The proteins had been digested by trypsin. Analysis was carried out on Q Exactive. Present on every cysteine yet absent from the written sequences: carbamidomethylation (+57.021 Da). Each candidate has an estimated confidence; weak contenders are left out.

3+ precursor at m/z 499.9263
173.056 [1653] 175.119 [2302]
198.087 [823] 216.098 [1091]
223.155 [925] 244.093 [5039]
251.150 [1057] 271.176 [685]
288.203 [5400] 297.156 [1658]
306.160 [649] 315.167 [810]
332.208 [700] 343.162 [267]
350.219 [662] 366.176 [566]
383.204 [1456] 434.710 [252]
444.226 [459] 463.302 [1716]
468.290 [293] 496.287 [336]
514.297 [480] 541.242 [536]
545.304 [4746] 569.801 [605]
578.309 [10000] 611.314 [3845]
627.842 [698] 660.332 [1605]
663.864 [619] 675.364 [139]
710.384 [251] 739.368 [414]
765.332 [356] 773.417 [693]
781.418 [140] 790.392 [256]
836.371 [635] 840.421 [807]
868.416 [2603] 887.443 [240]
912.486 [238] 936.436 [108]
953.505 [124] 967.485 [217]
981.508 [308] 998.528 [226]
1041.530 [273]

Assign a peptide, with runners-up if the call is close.
1. GDAVPERLN(deam)GAEIR (confidence 99%)

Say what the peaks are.
m/z 578.309: y10++
m/z 288.203: y2
m/z 244.093: b3
m/z 545.304: y5
m/z 611.314: int. PERLN(deam)
m/z 175.119: y1
m/z 173.056: b2
m/z 660.332: y6
m/z 383.204: int. PER
m/z 216.098: a3
m/z 315.167: a4
m/z 627.842: y11++
m/z 773.417: y7
m/z 271.176: y2-NH3
m/z 569.801: y10-NH3++
m/z 496.287: int. PERL
m/z 1041.530: y9-NH3
m/z 343.162: b4
m/z 912.486: y8-NH3
m/z 936.436: b9-NH3

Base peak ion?
The peak at m/z 578.309 is assigned to y10++, which represents the last 10 residues (PERLNGAEIR), charge 2+.

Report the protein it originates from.
Uncharacterized protein isoform X1 (LOC106581124, A0ABM3DIW4), residues 101 to 114 (shared; other genes: 1).